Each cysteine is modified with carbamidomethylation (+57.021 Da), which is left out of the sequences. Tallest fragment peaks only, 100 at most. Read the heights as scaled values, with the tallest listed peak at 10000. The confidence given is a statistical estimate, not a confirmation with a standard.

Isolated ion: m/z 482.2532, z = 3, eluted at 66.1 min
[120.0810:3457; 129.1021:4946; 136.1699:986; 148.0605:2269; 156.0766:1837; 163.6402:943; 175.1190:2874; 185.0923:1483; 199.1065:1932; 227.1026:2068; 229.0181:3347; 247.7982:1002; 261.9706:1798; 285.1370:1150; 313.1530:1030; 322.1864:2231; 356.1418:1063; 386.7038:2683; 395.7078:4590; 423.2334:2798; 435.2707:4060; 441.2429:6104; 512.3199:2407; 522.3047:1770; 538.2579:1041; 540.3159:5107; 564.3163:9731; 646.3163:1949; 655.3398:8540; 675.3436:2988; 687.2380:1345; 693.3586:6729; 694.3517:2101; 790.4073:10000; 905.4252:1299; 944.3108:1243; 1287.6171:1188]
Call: KGGPTVDPEELFR (0.99)
Elemental formula: C64H101N17O21 | Explained intensity: 74% | Protein match: DnaJ homolog subfamily A member 3, mitochondrial (DNAJA3, Q96EY1) | Protein positions: 175-187 | Stretches of unproven order: K1-T5
Fragment annotation:
120.0810 → immonium F
175.1190 → y1
199.1065 → internal PT
227.1026 → internal PE
313.1530 → internal GGPT
322.1864 → y2
356.1418 → internal PEE
386.7038 → y6-H2O++
395.7078 → y6++
423.2334 → b5-H2O
435.2707 → y3
441.2429 → b5
512.3199 → a6
522.3047 → b6-H2O
540.3159 → b6
564.3163 → y4
655.3398 → b7
675.3436 → y5-H2O
693.3586 → y5
790.4073 → y6
905.4252 → y7

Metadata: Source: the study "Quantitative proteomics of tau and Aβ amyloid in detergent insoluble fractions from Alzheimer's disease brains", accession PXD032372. Biological source: Homo sapiens. Sarkosyl-insoluble pellets from frontal cortex of Alzheimer's disease brains were analysed by quantitative proteomics to measure amyloid-beta and tau peptides and their modifications. All runs are from AD brains; there is no control group. Recorded for this sample: material: frontal cortex; clinical group: Alzheimer's disease. The proteins underwent Lys-N digestion. The measurements used Orbitrap Eclipse as the mass spectrometer and HCD for fragmentation.